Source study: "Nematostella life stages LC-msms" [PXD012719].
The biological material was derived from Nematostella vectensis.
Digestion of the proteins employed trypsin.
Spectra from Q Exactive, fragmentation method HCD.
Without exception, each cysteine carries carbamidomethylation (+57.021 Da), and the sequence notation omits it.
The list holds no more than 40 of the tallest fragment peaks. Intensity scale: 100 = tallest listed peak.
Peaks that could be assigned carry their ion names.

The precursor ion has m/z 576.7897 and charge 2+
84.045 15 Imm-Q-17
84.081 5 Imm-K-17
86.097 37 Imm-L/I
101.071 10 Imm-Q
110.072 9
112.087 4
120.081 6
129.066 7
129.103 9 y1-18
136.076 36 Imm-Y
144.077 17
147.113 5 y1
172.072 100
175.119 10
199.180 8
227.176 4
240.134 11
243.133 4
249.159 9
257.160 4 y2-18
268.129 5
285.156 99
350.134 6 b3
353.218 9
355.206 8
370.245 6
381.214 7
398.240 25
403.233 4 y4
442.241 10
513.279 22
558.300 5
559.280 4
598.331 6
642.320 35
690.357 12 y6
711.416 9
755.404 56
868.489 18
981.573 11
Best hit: ADYITWGAQK
Probability correct: 90%
Modifications: none | Monoisotopic mass: 1151.5611 Da | Precursor error: +3.2 ppm | Backbone bonds with an ion: 4 of 9 | From protein: Tubulin gamma chain (NEMVEDRAFT_v1g173802, A7SSE3) | Protein positions: 441-450 | Measured neutral mass: 1151.565 Da